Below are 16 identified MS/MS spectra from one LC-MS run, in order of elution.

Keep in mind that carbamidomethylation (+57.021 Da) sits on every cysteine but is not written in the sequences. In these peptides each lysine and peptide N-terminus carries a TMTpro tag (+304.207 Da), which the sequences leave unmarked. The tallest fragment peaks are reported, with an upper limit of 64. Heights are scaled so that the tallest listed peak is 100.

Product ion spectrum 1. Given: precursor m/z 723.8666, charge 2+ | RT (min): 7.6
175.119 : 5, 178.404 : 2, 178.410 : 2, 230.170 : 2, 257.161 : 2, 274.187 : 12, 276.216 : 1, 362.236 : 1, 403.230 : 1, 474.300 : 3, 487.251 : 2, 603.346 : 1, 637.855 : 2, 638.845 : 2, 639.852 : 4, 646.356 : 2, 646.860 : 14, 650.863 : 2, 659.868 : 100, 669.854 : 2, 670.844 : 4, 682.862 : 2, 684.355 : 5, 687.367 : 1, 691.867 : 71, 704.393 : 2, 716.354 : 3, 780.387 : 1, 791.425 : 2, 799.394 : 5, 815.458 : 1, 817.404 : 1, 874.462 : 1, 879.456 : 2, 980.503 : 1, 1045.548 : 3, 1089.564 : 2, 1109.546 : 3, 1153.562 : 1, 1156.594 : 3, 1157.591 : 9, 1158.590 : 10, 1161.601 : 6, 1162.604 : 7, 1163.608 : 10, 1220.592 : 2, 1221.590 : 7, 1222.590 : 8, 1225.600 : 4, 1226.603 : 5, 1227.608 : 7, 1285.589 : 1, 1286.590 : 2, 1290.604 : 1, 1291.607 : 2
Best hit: GM[Oxidation]M[Oxidation]STVTEVR
ID confidence: 90%
Assigned peaks: 175.119 y1, 257.161 y2-NH3, 274.187 y2, 362.236 b1, 403.230 y3, 487.251 y4-NH3, 603.346 y5, 687.367 y6-NH3, 691.867 parent-CH4SO 2+, 704.393 y6, 780.387 b5-CH4SO, 791.425 y7, 874.462 y8-CH4SO, 879.456 b6-CH4SO, 980.503 b7-CH4SO, 1109.546 b8-CH4SO

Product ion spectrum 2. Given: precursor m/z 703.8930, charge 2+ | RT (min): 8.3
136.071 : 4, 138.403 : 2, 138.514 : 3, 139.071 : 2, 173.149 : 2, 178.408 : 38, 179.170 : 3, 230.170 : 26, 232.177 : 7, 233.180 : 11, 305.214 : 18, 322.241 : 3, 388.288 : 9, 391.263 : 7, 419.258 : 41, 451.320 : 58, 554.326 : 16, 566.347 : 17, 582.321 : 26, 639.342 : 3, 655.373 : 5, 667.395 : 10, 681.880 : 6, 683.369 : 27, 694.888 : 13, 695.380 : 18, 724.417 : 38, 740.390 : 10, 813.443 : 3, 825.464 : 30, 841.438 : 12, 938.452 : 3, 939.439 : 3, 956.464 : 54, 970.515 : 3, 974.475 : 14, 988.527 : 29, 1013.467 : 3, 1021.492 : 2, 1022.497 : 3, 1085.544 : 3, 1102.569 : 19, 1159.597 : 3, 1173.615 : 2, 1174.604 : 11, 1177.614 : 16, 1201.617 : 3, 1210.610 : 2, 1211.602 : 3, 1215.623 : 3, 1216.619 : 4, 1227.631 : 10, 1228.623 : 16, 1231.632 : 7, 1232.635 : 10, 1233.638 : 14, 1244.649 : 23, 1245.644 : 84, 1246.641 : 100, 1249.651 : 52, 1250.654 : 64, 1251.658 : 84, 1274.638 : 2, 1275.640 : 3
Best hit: NYTGTDK
ID confidence: 99%
Assigned peaks: 305.214 intact tag, 391.263 a1, 419.258 b1, 451.320 y1, 554.326 a2, 566.347 y2, 582.321 b2, 655.373 a3, 667.395 y3, 683.369 b3, 694.888 parent-H2O 2+, 695.380 parent-NH3 2+, 724.417 y4, 740.390 b4, 813.443 a5, 825.464 y5, 841.438 b5, 938.452 b6-H2O, 939.439 b6-NH3, 956.464 b6, 970.515 y6-H2O, 988.527 y6

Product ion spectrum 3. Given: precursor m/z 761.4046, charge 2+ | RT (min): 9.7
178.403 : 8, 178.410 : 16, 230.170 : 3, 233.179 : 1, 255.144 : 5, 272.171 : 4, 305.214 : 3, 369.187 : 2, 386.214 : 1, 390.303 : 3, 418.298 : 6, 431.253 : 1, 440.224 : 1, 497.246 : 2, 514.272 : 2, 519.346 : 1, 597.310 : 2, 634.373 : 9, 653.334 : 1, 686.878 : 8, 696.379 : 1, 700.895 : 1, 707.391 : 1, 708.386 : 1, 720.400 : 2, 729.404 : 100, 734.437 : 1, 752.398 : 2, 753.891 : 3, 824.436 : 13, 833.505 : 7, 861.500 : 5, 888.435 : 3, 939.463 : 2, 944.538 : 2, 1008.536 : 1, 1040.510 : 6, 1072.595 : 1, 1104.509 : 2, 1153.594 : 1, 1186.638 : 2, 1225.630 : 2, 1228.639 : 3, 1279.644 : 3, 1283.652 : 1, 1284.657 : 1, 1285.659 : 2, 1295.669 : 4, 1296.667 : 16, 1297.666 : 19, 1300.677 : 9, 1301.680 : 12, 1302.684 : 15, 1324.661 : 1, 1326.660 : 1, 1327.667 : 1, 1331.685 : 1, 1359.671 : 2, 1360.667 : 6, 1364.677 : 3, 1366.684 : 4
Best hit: LTDQVM[Oxidation]QNPR
ID confidence: 90%
Assigned peaks: 255.144 y2-NH3, 272.171 y2, 305.214 intact tag, 369.187 y3-NH3, 386.214 y3, 390.303 a1, 418.298 b1, 497.246 y4-NH3, 514.272 y4, 519.346 b2, 597.310 y5-CH4SO, 634.373 b3, 696.379 y6-CH4SO, 729.404 parent-CH4SO 2+, 752.398 parent-H2O 2+, 824.436 y7-CH4SO, 833.505 a5, 861.500 b5, 888.435 y7, 939.463 y8-CH4SO, 944.538 b6-CH4SO, 1008.536 b6, 1040.510 y9-CH4SO, 1072.595 b7-CH4SO, 1104.509 y9, 1186.638 b8-CH4SO

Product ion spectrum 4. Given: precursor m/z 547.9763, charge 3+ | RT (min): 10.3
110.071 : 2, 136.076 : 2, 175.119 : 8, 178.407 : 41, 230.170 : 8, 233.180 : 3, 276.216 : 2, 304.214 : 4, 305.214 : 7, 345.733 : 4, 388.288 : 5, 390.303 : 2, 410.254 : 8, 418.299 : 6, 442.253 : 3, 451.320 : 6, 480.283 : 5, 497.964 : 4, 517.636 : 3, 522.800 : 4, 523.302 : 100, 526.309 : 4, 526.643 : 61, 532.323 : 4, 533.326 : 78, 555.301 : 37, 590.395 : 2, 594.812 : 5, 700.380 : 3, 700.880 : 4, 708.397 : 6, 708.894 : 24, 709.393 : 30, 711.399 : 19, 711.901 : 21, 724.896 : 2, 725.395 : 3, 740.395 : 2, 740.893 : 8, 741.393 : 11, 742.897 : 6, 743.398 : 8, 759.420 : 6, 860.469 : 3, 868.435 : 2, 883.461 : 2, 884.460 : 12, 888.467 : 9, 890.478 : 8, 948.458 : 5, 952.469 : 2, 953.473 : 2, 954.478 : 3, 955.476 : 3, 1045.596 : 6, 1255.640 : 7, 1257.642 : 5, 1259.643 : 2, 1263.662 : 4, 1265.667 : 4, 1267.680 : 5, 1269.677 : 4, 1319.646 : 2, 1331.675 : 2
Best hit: LDPEEM[Oxidation]KR
ID confidence: 99%
Assigned peaks: 175.119 y1, 304.214 y2 2+, 305.214 intact tag, 390.303 a1, 410.254 y4-CH4SO 2+, 418.299 b1, 442.253 y4 2+, 523.302 y6-CH4SO 2+, 526.643 parent-CH4SO 3+, 533.326 b2, 555.301 y6 2+, 590.395 y2-NH3, 725.395 b7-H2O 2+, 759.420 b4, 860.469 a5, 888.467 b5, 1045.596 y6-CH4SO

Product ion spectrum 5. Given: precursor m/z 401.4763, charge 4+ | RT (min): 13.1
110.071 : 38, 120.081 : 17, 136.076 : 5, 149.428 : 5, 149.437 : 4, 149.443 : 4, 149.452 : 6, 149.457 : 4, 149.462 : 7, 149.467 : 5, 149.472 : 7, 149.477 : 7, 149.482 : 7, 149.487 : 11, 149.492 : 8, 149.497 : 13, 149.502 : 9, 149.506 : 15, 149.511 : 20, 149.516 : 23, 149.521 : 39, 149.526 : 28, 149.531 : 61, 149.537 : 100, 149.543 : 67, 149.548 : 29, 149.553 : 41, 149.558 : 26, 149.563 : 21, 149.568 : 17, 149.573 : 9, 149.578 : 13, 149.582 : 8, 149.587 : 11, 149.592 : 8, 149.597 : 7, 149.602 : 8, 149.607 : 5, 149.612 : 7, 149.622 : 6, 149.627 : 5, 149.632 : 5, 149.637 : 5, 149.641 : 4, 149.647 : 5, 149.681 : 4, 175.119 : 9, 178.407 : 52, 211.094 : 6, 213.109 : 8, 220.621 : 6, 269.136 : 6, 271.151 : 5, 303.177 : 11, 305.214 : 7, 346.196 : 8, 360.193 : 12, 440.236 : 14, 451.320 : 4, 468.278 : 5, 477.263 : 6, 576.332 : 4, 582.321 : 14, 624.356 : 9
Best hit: YNHFLAIHQR
ID confidence: 90%
Assigned peaks: 110.071 imm. H, 120.081 imm. F, 136.076 imm. Y, 175.119 y1, 220.621 y3 2+, 303.177 y2, 305.214 intact tag, 360.193 b3 2+, 440.236 y3, 468.278 b1, 582.321 b2, 624.356 y5

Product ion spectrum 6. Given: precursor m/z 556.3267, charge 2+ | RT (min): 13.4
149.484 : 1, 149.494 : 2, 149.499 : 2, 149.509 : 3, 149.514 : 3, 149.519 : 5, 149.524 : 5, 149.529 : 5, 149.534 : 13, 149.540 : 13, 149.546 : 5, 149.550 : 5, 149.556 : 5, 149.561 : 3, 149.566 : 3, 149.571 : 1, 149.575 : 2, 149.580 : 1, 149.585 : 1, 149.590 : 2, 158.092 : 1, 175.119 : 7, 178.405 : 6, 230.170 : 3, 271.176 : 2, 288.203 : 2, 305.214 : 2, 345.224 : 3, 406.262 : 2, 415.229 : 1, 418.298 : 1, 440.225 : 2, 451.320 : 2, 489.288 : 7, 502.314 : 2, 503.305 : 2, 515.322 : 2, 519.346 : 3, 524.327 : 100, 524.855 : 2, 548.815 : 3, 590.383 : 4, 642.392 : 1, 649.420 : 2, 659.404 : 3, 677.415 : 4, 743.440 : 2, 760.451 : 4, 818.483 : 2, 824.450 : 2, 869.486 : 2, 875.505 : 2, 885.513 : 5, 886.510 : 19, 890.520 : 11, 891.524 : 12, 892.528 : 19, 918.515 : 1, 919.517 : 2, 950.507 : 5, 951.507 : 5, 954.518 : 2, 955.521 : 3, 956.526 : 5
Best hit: TLASM[Oxidation]LR
ID confidence: 90%
Assigned peaks: 158.092 y1-NH3, 175.119 y1, 271.176 y2-NH3, 288.203 y2, 305.214 intact tag, 406.262 b1, 519.346 b2, 524.327 parent-CH4SO 2+, 590.383 b3, 642.392 y6-CH4SO, 649.420 a4, 659.404 b4-H2O, 677.415 b4, 760.451 b5-CH4SO, 824.450 b5, 919.517 b6-H2O

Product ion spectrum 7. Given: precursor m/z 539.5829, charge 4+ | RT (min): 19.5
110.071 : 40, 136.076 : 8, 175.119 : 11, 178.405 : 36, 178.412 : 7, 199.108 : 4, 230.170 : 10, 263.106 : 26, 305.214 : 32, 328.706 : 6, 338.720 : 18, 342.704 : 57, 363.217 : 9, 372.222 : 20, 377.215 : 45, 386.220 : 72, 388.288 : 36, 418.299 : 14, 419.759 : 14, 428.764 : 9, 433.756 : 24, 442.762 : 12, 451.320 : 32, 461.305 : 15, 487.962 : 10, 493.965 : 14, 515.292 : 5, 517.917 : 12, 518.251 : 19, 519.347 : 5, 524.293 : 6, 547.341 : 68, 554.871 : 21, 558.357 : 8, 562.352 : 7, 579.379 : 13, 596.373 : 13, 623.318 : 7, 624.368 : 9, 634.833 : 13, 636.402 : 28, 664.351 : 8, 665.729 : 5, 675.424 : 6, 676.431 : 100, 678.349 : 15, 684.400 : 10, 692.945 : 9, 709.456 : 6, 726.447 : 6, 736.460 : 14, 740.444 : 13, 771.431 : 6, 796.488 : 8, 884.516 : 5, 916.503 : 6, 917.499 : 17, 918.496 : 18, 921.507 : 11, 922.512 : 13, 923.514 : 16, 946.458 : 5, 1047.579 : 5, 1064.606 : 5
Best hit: LEHSLYKPQK
ID confidence: 99%
Assigned peaks: 110.071 imm. H, 136.076 imm. Y, 305.214 intact tag, 338.720 y3 2+, 342.704 b3 2+, 377.215 b4-H2O 2+, 386.220 b4 2+, 418.299 b1, 433.756 b5-H2O 2+, 442.762 b5 2+, 451.320 y1, 493.965 b7 3+, 515.292 b6-H2O 2+, 519.347 a2, 524.293 b6 2+, 547.341 b2, 554.871 y4 2+, 562.352 y2-NH3, 579.379 y2, 596.373 YK internal, 636.402 y5 2+, 676.431 y3, 684.400 b3, 692.945 y6 2+, 709.456 LYK internal, 736.460 y7 2+, 740.444 b7 2+, 771.431 b4, 796.488 SLYK internal, 884.516 b5, 1047.579 b6

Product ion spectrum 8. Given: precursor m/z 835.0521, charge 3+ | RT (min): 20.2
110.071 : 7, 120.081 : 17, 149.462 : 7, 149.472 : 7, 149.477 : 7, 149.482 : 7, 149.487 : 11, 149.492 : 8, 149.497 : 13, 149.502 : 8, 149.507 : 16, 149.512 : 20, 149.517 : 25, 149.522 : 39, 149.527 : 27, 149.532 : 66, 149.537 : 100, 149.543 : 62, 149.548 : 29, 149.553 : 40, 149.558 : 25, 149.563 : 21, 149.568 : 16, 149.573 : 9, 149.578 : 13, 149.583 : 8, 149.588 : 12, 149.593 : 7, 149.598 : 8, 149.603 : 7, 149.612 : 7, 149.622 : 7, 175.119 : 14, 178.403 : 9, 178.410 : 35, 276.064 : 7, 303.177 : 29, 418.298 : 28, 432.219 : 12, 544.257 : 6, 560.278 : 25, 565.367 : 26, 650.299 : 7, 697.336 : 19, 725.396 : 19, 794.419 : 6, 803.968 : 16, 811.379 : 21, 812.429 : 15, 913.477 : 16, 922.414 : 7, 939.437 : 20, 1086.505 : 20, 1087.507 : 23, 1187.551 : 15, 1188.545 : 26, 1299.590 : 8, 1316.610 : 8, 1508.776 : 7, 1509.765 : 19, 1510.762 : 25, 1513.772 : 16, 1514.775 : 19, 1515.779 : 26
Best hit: LFCSTCDQTFQNHQEQR
ID confidence: 99%
Assigned peaks: 110.071 imm. H, 120.081 imm. F, 175.119 y1, 303.177 y2, 418.298 b1, 432.219 y3, 560.278 y4, 565.367 b2, 697.336 y5, 725.396 b3, 794.419 b4-H2O, 811.379 y6, 812.429 b4, 913.477 b5, 922.414 y7-NH3, 939.437 y7, 1086.505 y8, 1087.507 y8 isotope, 1187.551 y9

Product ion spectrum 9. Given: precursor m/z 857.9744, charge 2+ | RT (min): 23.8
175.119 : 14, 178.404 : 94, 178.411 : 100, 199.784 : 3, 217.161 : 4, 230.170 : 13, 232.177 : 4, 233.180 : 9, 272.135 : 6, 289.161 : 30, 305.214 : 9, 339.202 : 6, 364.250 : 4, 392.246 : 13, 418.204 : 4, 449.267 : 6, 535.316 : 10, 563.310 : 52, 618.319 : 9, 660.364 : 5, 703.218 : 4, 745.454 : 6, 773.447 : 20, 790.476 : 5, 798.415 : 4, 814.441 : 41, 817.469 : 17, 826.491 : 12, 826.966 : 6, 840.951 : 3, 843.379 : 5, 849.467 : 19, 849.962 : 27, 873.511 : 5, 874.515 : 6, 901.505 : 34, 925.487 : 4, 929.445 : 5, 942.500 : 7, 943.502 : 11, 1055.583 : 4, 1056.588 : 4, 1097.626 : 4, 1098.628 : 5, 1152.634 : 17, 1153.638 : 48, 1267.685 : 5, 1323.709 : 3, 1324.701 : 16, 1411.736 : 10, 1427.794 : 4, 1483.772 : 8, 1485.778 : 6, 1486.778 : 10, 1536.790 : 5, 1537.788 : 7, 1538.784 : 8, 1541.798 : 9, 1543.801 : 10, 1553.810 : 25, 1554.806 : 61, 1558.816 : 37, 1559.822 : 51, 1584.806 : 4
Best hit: SGNPLQPVSIENR
ID confidence: 99%
Assigned peaks: 175.119 y1, 272.135 y2-NH3, 289.161 y2, 305.214 intact tag, 339.202 PLQ internal, 364.250 a1, 392.246 b1, 418.204 y3, 449.267 b2, 535.316 a3, 563.310 b3, 618.319 y5, 660.364 b4, 745.454 a5, 773.447 b5, 814.441 y7, 849.467 parent-NH3 2+, 849.962 parent-NH3 2+ isotope, 873.511 a6, 901.505 b6, 942.500 y8, 1055.583 y9, 1056.588 y9 isotope, 1097.626 b8, 1098.628 b8 isotope, 1152.634 y10, 1323.709 y12

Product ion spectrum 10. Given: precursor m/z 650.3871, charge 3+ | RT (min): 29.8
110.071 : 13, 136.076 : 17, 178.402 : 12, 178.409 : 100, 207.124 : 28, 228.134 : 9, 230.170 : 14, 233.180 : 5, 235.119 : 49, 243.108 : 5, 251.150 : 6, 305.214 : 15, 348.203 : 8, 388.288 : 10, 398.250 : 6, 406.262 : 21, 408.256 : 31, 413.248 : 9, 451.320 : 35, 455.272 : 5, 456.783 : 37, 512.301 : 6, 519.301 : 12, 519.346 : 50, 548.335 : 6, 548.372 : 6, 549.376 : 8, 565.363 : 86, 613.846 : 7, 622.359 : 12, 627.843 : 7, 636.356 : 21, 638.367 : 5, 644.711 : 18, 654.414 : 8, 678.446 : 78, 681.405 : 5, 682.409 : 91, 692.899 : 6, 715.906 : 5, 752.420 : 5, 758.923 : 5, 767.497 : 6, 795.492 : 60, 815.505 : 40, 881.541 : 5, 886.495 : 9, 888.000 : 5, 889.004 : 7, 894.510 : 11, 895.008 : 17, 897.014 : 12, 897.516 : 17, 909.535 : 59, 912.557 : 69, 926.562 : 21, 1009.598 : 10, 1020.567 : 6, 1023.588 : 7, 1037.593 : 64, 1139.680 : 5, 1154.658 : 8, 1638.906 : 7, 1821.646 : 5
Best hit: TIYLNQPHLNK
ID confidence: 99%
Assigned peaks: 110.071 imm. H, 136.076 imm. Y, 207.124 PH-CO internal, 228.134 LN internal, 235.119 PH internal, 243.108 NQ internal, 251.150 HL internal, 305.214 intact tag, 348.203 PHL internal, 406.262 b1, 408.256 y4 2+, 451.320 y1, 456.783 y5 2+, 512.301 y6-NH3 2+, 519.346 b2, 548.335 y2-NH3, 565.363 y2, 627.843 b8-NH3 2+, 636.356 b8 2+, 644.711 parent-NH3 3+, 654.414 a3, 678.446 y3, 682.409 b3, 692.899 b9 2+, 715.906 y9 2+, 767.497 a4, 795.492 b4, 815.505 y4, 881.541 a5, 909.535 b5, 912.557 y5, 1009.598 a6, 1020.567 b6-NH3, 1023.588 y6-NH3, 1037.593 b6, 1154.658 y7

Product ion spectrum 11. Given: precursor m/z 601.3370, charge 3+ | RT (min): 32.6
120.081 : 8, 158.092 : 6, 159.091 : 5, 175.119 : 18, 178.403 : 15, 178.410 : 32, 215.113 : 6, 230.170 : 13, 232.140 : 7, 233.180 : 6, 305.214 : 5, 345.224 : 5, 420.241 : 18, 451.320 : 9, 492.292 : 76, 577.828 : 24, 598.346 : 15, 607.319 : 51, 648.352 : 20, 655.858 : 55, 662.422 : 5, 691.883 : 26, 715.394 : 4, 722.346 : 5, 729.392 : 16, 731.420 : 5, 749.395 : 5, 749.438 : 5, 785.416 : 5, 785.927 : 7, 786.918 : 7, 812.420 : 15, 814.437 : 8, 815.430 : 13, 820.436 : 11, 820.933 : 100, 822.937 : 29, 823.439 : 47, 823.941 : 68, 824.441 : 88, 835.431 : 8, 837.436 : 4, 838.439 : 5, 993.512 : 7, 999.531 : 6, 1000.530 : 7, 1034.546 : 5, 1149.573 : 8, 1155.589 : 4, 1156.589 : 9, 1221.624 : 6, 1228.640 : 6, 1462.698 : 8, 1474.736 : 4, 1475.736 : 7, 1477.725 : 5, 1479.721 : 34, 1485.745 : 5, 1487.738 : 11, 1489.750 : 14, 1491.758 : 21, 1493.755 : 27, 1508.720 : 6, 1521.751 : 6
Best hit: DLDKDDFLGR
ID confidence: 99%
Assigned peaks: 120.081 imm. F, 158.092 y1-NH3, 175.119 y1, 215.113 y2-NH3, 232.140 y2, 305.214 intact tag, 345.224 y3, 420.241 b1, 492.292 y4, 577.828 y7 2+, 598.346 b5 2+, 607.319 y5, 648.352 b3, 655.858 b6 2+, 691.883 y9 2+, 722.346 y6, 729.392 b7 2+, 785.927 b8 2+, 814.437 b9 2+

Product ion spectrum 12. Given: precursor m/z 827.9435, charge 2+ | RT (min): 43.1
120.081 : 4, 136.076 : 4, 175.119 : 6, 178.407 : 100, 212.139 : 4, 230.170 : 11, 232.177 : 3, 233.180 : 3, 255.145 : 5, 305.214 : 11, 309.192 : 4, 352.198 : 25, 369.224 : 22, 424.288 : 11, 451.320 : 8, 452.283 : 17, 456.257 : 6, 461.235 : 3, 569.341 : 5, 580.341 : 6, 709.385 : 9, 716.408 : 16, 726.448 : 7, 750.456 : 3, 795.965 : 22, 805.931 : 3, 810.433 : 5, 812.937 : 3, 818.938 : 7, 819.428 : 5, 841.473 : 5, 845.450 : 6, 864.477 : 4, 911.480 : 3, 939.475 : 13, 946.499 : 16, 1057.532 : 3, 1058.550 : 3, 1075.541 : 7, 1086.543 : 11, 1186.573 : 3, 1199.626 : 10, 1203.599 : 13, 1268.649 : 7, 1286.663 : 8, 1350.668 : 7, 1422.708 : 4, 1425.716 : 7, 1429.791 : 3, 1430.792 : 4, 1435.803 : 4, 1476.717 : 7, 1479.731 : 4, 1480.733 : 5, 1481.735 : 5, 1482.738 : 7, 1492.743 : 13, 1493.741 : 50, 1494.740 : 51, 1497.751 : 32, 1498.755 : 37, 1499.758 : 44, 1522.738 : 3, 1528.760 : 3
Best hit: FQETEFLSPPR
ID confidence: 99%
Assigned peaks: 120.081 imm. F, 175.119 y1, 255.145 y2-NH3, 305.214 intact tag, 352.198 y3-NH3, 369.224 y3, 424.288 a1, 452.283 b1, 456.257 y4, 569.341 y5, 580.341 b2, 709.385 b3, 716.408 y6, 810.433 b4, 818.938 parent-H2O 2+, 819.428 parent-NH3 2+, 845.450 y7, 911.480 a5, 939.475 b5, 946.499 y8, 1057.532 y9-H2O, 1058.550 a6, 1075.541 y9, 1086.543 b6, 1186.573 y10-NH3, 1199.626 b7, 1203.599 y10, 1268.649 b8-H2O, 1286.663 b8

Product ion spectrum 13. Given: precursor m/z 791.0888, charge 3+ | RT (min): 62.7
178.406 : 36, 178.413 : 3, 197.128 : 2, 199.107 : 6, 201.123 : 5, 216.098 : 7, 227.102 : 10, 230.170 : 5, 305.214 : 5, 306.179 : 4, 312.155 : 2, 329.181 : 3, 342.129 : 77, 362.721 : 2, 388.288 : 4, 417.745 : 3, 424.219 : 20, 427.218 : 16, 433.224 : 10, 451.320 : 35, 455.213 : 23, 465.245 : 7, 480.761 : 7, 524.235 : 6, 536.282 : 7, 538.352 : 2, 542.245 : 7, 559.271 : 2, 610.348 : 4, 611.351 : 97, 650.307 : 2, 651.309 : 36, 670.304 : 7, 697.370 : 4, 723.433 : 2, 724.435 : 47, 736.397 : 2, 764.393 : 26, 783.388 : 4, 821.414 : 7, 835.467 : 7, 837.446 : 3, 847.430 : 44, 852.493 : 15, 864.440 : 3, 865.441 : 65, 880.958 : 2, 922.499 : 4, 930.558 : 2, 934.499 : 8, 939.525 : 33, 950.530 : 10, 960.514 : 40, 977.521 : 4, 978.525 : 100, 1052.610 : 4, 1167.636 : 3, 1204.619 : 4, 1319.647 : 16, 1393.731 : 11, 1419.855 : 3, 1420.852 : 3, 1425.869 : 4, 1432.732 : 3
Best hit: CADLTLPEDISQLCK
ID confidence: 99%
Assigned peaks: 199.107 PE-CO internal, 201.123 IS internal, 216.098 SQ internal, 227.102 PE internal, 305.214 intact tag, 306.179 y2 2+, 329.181 ISQ internal, 342.129 PED internal, 362.721 y3 2+, 451.320 y1, 455.213 LPED internal, 465.245 b1, 536.282 b2, 542.245 PEDIS internal, 611.351 y2, 651.309 b3, 670.304 PEDISQ internal, 697.370 y9 2+, 724.435 y3, 736.397 a4, 764.393 b4, 835.467 y4-NH3, 837.446 a5, 847.430 b5-H2O, 852.493 y4, 865.441 b5, 922.499 y5-NH3, 939.525 y5, 950.530 a6, 960.514 b6-H2O, 978.525 b6, 1052.610 y6, 1167.636 y7, 1204.619 b8, 1319.647 b9, 1393.731 y9, 1432.732 b10

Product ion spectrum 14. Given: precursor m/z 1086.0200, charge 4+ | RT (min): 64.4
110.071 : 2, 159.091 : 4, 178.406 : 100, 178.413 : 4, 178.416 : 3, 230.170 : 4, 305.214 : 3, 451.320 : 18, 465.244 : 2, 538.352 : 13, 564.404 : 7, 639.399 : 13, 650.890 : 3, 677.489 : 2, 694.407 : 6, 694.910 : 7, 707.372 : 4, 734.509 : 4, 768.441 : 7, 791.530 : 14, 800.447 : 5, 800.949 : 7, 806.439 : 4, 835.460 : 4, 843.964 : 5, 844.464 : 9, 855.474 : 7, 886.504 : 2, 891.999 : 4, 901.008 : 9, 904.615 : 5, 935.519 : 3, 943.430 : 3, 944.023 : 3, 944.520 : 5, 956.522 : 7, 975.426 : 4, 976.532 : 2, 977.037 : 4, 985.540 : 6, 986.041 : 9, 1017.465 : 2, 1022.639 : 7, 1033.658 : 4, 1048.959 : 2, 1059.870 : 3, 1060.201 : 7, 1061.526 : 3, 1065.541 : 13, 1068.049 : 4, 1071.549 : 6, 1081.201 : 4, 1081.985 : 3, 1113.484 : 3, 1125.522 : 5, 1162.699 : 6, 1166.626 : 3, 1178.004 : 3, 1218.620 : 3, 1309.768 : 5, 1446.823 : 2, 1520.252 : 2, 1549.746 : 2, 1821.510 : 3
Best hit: KLEFSSSPDSLSTINDWDDM[Oxidation]DDFDTSETSK
ID confidence: 90%
Assigned peaks: 159.091 imm. W, 305.214 intact tag, 451.320 y1, 538.352 y2, 639.399 y3, 650.890 b6 2+, 694.407 b7 2+, 694.910 b7 2+ isotope, 768.441 y4, 800.447 b9 2+, 800.949 b9 2+ isotope, 843.964 b10 2+, 844.464 b10 2+ isotope, 855.474 y5, 891.999 b11-NH3 2+, 944.023 b12 2+, 944.520 b12 2+ isotope, 956.522 y6, 985.540 b13-H2O 2+, 986.041 b13-NH3 2+, 1071.549 y7, 1218.620 y8

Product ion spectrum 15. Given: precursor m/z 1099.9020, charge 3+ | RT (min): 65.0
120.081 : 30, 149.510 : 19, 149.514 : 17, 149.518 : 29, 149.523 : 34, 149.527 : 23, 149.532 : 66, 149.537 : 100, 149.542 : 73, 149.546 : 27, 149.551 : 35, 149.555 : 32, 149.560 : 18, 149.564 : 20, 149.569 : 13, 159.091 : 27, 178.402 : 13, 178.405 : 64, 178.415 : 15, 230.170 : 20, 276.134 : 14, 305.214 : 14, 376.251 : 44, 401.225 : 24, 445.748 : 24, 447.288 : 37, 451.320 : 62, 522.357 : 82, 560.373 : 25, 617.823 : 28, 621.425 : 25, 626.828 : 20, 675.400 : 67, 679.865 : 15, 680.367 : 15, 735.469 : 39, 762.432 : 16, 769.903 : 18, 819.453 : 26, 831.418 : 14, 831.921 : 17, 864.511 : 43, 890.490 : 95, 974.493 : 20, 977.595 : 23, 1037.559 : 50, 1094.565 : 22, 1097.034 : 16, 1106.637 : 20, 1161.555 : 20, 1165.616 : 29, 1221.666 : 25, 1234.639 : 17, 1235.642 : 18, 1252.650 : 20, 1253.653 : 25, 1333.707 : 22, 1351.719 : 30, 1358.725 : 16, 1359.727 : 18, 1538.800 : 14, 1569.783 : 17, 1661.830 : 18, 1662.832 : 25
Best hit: AALDSGAFQSVWVSTDHDEIENVAK
ID confidence: 99%
Assigned peaks: 120.081 imm. F, 159.091 imm. W, 276.134 FQ internal, 305.214 intact tag, 376.251 b1, 447.288 b2, 451.320 y1, 522.357 y2, 560.373 b3, 621.425 y3, 675.400 b4, 679.865 y9 2+, 680.367 y9 2+ isotope, 735.469 y4, 762.432 b5, 819.453 b6, 831.418 y12 2+, 831.921 y12 2+ isotope, 864.511 y5, 890.490 b7, 977.595 y6, 1037.559 b8, 1106.637 y7, 1165.616 b9, 1221.666 y8, 1234.639 b10-H2O, 1235.642 b10-H2O isotope, 1252.650 b10, 1253.653 b10 isotope, 1333.707 b11-H2O, 1351.719 b11, 1358.725 y9, 1359.727 y9 isotope, 1661.830 y12, 1662.832 y12 isotope

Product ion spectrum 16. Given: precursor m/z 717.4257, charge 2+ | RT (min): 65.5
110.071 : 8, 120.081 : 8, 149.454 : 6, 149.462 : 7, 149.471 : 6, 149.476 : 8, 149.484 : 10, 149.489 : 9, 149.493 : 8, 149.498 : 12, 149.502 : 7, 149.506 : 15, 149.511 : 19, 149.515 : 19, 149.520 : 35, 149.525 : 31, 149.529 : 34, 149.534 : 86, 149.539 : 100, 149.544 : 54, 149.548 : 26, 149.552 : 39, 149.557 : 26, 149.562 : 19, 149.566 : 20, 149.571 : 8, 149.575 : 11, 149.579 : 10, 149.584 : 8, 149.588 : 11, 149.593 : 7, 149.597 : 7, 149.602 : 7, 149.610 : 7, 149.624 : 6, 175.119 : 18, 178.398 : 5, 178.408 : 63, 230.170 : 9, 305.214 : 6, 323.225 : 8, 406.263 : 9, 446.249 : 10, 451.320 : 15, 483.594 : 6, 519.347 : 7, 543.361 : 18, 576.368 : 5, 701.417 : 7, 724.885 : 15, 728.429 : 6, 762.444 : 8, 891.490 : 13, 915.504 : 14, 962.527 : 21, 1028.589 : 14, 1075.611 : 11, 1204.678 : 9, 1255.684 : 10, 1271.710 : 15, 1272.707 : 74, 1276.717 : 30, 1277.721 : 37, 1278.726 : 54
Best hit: TLGWEALLAR
ID confidence: 90%
Assigned peaks: 175.119 y1, 305.214 intact tag, 406.263 b1, 519.347 b2, 543.361 y5, 576.368 b3, 762.444 b4, 891.490 b5, 915.504 y8, 962.527 b6, 1028.589 y9, 1075.611 b7

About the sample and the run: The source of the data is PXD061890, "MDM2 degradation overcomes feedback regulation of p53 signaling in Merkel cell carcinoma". Sample species: Homo sapiens. Proteins were digested with trypsin. The peptide ions were fragmented by HCD; the mass spectrometer was Orbitrap Fusion Lumos.